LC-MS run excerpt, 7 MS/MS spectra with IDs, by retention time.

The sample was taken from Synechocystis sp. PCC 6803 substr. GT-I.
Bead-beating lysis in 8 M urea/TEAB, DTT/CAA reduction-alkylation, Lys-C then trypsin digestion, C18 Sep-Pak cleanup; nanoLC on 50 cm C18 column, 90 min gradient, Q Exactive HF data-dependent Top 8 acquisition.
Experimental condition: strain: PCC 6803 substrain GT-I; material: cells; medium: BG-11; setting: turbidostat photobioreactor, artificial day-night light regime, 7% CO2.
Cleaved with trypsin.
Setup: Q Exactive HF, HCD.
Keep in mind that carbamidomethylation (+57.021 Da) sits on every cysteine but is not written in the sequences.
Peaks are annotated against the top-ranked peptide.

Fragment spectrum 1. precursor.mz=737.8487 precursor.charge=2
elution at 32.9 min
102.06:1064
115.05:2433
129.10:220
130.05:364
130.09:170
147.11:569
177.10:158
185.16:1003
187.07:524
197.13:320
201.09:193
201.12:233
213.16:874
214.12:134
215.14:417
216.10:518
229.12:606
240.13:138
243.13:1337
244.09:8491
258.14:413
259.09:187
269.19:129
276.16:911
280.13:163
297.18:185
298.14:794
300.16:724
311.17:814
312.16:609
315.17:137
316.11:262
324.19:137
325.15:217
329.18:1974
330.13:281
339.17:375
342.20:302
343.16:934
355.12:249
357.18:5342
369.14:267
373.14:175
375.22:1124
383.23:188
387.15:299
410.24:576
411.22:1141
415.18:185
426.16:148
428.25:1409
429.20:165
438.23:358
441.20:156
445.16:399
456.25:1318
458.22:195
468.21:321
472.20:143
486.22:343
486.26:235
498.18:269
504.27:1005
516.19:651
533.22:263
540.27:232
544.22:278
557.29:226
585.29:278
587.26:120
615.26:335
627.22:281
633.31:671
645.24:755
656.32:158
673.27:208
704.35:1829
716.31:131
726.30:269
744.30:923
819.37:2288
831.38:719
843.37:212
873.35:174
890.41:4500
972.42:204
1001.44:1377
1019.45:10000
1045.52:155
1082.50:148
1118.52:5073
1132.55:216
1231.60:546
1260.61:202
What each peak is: 1019.45 (y9) | 244.09 (b3) | 357.18 (b4) | 1118.52 (y10) | 890.41 (y8) | 115.05 (b2) | 819.37 (y7) | 329.18 (a4) | 704.35 (y6) | 428.25 (a5) | 1001.44 (y9-H2O) | 243.13 (internal EL) | 456.25 (b5) | 375.22 (y3) | 102.06 (imm. E) | 504.27 (y4) | 185.16 (internal LV-CO) | 276.16 (y2) | 213.16 (internal LV) | 300.16 (internal GEL) | 633.31 (y5) | 229.12 (internal VE) | 147.11 (y1) | 1231.60 (y11) | 187.07 (internal GE) | 216.10 (a3) | 215.14 (internal EL-CO) | 258.14 (y2-H2O) | 445.16 (internal DAEE) | 339.17 (b4-H2O) | 438.23 (b5-H2O) | 342.20 (internal ELV) | 387.15 (internal EADA) | 330.13 (internal AEE) | 585.29 (b6) | 316.11 (internal EAD) | 486.26 (y4-H2O) | 201.12 (internal VE-CO) | 557.29 (a6) | 129.10 (y1-H2O) | 201.09 (internal EA) | 259.09 (internal EE) | 415.18 (internal VEAD) | 130.09 (y1-NH3) | 429.20 (internal AEEV) | 656.32 (b7) | 324.19 (internal ELV-H2O)
Call: GGELVEADAEEVEK
Confidence in the match: almost certain, 99%
Molecular formula: C61H99N15O27
Theoretical neutral mass: 1473.6835 Da

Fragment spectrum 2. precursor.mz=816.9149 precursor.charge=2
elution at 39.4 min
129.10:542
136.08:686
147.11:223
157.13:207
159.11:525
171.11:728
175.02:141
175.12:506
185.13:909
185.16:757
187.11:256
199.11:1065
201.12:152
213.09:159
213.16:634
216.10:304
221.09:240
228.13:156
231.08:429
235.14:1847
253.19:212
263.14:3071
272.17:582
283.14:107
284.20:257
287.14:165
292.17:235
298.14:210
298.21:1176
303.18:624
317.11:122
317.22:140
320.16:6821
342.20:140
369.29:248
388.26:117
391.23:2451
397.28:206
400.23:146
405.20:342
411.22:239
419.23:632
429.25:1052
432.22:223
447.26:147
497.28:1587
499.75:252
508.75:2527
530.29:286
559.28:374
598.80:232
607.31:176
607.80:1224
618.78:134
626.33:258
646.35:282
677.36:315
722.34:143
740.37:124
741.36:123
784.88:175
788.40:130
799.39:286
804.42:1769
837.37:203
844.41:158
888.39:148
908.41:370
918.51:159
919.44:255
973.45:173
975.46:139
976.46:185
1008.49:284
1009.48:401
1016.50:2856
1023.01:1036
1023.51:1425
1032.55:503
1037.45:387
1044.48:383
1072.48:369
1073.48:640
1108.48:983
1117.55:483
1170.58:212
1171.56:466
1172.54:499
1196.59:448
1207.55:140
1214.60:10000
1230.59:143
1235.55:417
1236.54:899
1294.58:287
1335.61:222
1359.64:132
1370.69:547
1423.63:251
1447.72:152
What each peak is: 1214.60 (y11) | 320.16 (b3) | 263.14 (b2) | 1016.50 (y9) | 508.75 (y9^2+) | 391.23 (a4) | 235.14 (a2) | 804.42 (y7) | 607.80 (y11^2+) | 199.11 (internal PT) | 171.11 (internal PT-CO) | 136.08 (imm. Y) | 419.23 (b4) | 303.18 (y2) | 1370.69 (y13) | 175.12 (y1) | 1117.55 (y10) | 1196.59 (y11-H2O) | 559.28 (y10^2+) | 646.35 (y5) | 499.75 (y9-H2O^2+) | 221.09 (internal YG) | 292.17 (a3) | 598.80 (y11-H2O^2+) | 432.22 (y3) | 213.09 (internal PD)
Call: VYGVPTPDGTTIEQR
Confidence in the match: almost certain, 99%
Molecular formula: C71H113N19O25
Theoretical neutral mass: 1631.8155 Da

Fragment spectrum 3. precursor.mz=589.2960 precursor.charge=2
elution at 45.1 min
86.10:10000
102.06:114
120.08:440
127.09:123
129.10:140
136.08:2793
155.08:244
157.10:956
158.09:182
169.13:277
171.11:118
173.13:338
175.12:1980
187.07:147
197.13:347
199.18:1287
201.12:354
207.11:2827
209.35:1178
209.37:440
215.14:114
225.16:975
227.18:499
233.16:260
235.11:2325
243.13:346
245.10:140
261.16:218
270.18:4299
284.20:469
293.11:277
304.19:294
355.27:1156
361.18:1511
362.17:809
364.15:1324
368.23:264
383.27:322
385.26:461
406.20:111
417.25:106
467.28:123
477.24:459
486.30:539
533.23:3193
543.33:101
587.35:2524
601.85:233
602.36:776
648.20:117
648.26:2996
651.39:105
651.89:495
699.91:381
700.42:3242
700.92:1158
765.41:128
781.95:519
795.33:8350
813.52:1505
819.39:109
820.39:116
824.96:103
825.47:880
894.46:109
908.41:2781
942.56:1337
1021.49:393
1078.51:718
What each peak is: 86.10 (imm. L/I) | 795.33 (y7) | 270.18 (b3) | 533.23 (y5) | 648.26 (y6) | 908.41 (y8) | 175.12 (y1) | 361.18 (y3) | 199.18 (internal LI-CO) | 355.27 (a4) | 157.10 (b2) | 1078.51 (y10) | 227.18 (internal LI) | 284.20 (internal GLI) | 120.08 (imm. F) | 1021.49 (y9) | 383.27 (b4) | 233.16 (internal IF-CO) | 261.16 (internal IF) | 158.09 (y1-NH3) | 187.07 (internal DA) | 129.10 (a2) | 171.11 (internal GL)
Call: VGLIFDGDADR
Confidence in the match: almost certain, 99%
Molecular formula: C51H80N14O18
Theoretical neutral mass: 1176.5775 Da
Apparently also in the isolation window: AYELITTPLR (2+, m/z 588.83): 235.11 (b2) | 364.15 (b3) | 385.26 (y3) | 477.24 (b4) | 486.30 (y4) | 587.35 (y5) | 813.52 (y7) | 942.56 (y8)

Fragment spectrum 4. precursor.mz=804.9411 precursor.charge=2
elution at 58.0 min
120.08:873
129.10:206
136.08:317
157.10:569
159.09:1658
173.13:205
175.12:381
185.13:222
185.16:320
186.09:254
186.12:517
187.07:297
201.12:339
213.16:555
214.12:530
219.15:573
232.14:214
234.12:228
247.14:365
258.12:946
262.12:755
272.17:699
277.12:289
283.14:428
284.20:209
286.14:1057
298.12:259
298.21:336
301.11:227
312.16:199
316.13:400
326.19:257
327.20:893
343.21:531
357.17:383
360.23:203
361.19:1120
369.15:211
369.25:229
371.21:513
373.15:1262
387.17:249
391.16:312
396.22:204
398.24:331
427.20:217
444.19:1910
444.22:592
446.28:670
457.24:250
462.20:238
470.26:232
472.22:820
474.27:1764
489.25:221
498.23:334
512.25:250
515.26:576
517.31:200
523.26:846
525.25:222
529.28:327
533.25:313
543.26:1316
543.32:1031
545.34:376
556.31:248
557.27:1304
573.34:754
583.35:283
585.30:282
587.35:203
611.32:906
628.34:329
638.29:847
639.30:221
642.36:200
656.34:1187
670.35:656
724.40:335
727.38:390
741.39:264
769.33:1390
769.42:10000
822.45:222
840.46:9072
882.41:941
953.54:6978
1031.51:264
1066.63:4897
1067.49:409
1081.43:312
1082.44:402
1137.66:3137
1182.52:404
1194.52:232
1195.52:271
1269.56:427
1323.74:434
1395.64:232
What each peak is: 769.42 (b7) | 840.46 (b8) | 953.54 (y9) | 1066.63 (y10) | 1137.66 (y11) | 444.19 (internal GEWA) | 159.09 (imm. W) | 543.26 (b5) | 373.15 (internal GEW) | 656.34 (b6) | 286.14 (b3) | 543.32 (y5) | 258.12 (internal WA) | 472.22 (b4) | 272.17 (y2) | 444.22 (a4) | 515.26 (a5) | 157.10 (b2) | 343.21 (y3) | 371.21 (internal WAL) | 1323.74 (y12) | 316.13 (internal EW) | 175.12 (y1) | 201.12 (internal SI) | 298.21 (internal ALL) | 628.34 (a6) | 187.07 (internal GE) | 298.12 (internal EW-H2O) | 326.19 (y3-NH3) | 387.17 (internal EWA) | 369.25 (internal ALLA) | 185.13 (internal AL) | 822.45 (b8-H2O) | 525.25 (b5-H2O) | 369.15 (internal EWA-H2O) | 129.10 (a2) | 173.13 (internal SI-CO)
Call: VGEWALLAPESIAPR
Confidence in the match: almost certain, 99%
Molecular formula: C74H117N19O21
Theoretical neutral mass: 1607.8671 Da

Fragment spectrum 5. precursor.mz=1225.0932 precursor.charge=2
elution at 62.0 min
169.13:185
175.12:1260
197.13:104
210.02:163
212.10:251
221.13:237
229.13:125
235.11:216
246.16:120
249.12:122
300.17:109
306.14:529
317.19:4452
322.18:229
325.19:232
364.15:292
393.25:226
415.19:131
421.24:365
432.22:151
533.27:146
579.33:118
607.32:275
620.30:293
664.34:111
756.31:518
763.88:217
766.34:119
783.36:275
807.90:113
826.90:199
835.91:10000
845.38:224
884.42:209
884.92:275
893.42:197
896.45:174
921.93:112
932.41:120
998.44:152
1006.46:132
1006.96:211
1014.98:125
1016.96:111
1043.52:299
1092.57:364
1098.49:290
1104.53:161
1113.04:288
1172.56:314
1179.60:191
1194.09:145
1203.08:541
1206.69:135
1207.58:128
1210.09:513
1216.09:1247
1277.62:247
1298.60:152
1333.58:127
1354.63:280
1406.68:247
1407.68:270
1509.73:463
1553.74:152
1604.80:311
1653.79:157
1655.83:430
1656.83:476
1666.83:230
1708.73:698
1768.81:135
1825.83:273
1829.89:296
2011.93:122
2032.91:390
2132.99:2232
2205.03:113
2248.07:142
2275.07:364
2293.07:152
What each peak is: 835.91 (y15^2+) | 317.19 (y3) | 2132.99 (b19) | 175.12 (y1) | 1216.09 (precursor-H2O^2+) | 1509.73 (y13-NH3) | 421.24 (b4) | 2275.07 (b21) | 1172.56 (y10) | 1043.52 (y9) | 1829.89 (b16) | 620.30 (y6) | 1113.04 (y20^2+) | 884.92 (y16-NH3^2+) | 783.36 (y7) | 607.32 (b5) | 1825.83 (y17-NH3) | 1407.68 (b13 isotope) | 1277.62 (b12) | 1406.68 (b13) | 1666.83 (b15) | 322.18 (b3) | 393.25 (a4) | 763.88 (y13^2+) | 1006.96 (y18-NH3^2+ isotope) | 884.42 (y16-H2O^2+) | 826.90 (y15-H2O^2+) | 893.42 (y16^2+) | 896.45 (y8) | 1104.53 (y20-NH3^2+) | 1653.79 (y15-NH3) | 1553.74 (b14) | 432.22 (y4) | 533.27 (y5) | 1768.81 (y16-NH3) | 1006.46 (y18-NH3^2+) | 415.19 (y4-NH3) | 229.13 (y2-NH3) | 1014.98 (y18^2+) | 2011.93 (y18-NH3) | 246.16 (y2) | 766.34 (y7-NH3) | 579.33 (a5) | 921.93 (y17^2+) | 664.34 (b6) | 300.17 (y3-NH3) | 197.13 (a2)
Call: (pyro)-QLPVWGDGSPTREFLYSTDAAR
Confidence in the match: almost certain, 99%
Molecular formula: C110H161N29O35
Theoretical neutral mass: 2448.1710 Da

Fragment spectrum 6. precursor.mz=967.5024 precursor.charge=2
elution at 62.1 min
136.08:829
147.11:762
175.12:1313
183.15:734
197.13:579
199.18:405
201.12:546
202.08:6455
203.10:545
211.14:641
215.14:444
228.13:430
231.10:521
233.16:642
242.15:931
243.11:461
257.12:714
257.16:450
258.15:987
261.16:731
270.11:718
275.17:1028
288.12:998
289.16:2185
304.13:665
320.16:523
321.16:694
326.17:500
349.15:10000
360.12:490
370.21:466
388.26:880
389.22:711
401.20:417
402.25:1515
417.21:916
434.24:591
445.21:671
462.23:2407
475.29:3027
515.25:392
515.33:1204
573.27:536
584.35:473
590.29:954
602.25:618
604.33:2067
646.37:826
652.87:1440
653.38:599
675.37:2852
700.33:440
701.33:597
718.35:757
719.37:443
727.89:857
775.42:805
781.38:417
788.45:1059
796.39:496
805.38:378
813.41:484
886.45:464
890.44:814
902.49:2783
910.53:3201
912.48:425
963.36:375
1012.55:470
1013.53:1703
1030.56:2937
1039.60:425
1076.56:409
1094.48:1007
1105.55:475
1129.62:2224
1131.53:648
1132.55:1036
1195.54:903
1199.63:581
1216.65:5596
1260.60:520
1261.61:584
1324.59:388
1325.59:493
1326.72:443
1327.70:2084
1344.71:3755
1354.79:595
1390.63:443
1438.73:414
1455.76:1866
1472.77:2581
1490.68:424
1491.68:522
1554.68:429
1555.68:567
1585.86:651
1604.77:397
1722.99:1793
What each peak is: 349.15 (b3) | 202.08 (b2) | 1216.65 (y11) | 1344.71 (y12) | 475.29 (y4) | 1030.56 (y9) | 675.37 (y6) | 902.49 (y8) | 1472.77 (y13) | 462.23 (b4) | 1129.62 (y10) | 1327.70 (y12-NH3) | 604.33 (y5) | 1455.76 (y13-NH3) | 1013.53 (y9-NH3) | 788.45 (y7) | 275.17 (y2) | 288.12 (internal AES) | 258.15 (y2-NH3) | 590.29 (b5) | 242.15 (internal LQ) | 388.26 (y3) | 727.89 (y13-H2O^2+) | 147.11 (y1) | 718.35 (b6) | 261.16 (internal FL) | 270.11 (internal AES-H2O) | 257.12 (internal QQ) | 389.22 (internal FLQ) | 321.16 (a3) | 445.21 (b4-NH3) | 1585.86 (y14) | 233.16 (internal FL-CO) | 701.33 (b6-NH3) | 434.24 (a4) | 1199.63 (y11-NH3) | 201.12 (internal SL) | 573.27 (b5-NH3) | 1012.55 (y9-H2O) | 370.21 (internal LQQ) | 886.45 (b8-H2O) | 243.11 (internal QN) | 257.16 (y2-H2O) | 228.13 (internal VQ) | 401.20 (internal LAES) | 805.38 (b7)
Call: SNFLQQSVQNLAESLQK
Confidence in the match: almost certain, 99%
Molecular formula: C83H136N24O29
Theoretical neutral mass: 1932.9905 Da

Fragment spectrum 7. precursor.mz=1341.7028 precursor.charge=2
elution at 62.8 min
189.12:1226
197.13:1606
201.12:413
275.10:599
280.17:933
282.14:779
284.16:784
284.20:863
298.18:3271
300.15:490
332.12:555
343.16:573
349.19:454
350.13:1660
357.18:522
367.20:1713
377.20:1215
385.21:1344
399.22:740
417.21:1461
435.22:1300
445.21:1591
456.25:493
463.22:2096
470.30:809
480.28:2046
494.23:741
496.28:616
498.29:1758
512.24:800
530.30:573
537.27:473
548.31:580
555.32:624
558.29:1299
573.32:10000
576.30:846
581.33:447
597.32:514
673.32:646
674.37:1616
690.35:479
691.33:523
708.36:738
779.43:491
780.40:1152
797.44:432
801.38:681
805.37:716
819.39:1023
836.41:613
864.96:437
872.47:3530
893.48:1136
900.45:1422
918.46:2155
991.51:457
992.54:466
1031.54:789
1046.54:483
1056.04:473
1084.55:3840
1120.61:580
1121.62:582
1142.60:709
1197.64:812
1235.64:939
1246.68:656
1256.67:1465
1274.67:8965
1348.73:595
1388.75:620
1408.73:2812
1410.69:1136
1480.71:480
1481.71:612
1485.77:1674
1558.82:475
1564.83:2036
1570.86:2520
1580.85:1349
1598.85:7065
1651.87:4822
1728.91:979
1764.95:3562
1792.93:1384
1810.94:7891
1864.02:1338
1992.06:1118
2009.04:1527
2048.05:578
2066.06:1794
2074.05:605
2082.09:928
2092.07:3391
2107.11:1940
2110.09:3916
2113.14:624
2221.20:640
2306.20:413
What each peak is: 573.32 (y6) | 1274.67 (b11) | 1810.94 (b16) | 1598.85 (b14) | 1651.87 (y16) | 2110.09 (b19) | 1084.55 (y11) | 1764.95 (y17) | 872.47 (y9) | 2092.07 (b19-H2O) | 298.18 (internal TPV) | 1408.73 (y14) | 1570.86 (a14) | 918.46 (b8) | 463.22 (b4) | 1564.83 (y15) | 2107.11 (y20) | 498.29 (internal PVTSL) | 1485.77 (b13) | 350.13 (b3) | 674.37 (y7) | 197.13 (internal PV) | 445.21 (b4-H2O) | 2009.04 (b18) | 1256.67 (b11-H2O) | 900.45 (b8-H2O) | 1792.93 (b16-H2O) | 1580.85 (b14-H2O) | 385.21 (internal PVTS) | 1864.02 (y18) | 435.22 (a4) | 558.29 (b5-H2O) | 189.12 (y2) | 377.20 (y4) | 819.39 (b7) | 280.17 (internal TPV-H2O) | 2082.09 (a19) | 284.20 (internal GLI) | 576.30 (b5) | 1197.64 (y12) | 512.24 (internal PDPTT) | 1031.54 (b9) | 282.14 (internal PTT-H2O) | 399.22 (internal GLID) | 801.38 (b7-H2O) | 1246.68 (a11) | 673.32 (b6-H2O) | 555.32 (y6-H2O) | 496.28 (internal PTTPV) | 275.10 (b2-H2O) | 548.31 (a5) | 343.16 (internal DQV) | 332.12 (b3-H2O) | 691.33 (b6) | 357.18 (internal IDQ) | 597.32 (internal PTTPVT) | 456.25 (internal IDQV) | 300.15 (internal PTT) | 1046.54 (b19-H2O^2+) | 537.27 (internal PNLPD) | 201.12 (internal IS) | 2306.20 (b21)
Call: EYGLIDQVISRPNLPDPTTPVTSLG
Confidence in the match: almost certain, 99%
Molecular formula: C119H192N30O40
Theoretical neutral mass: 2681.3912 Da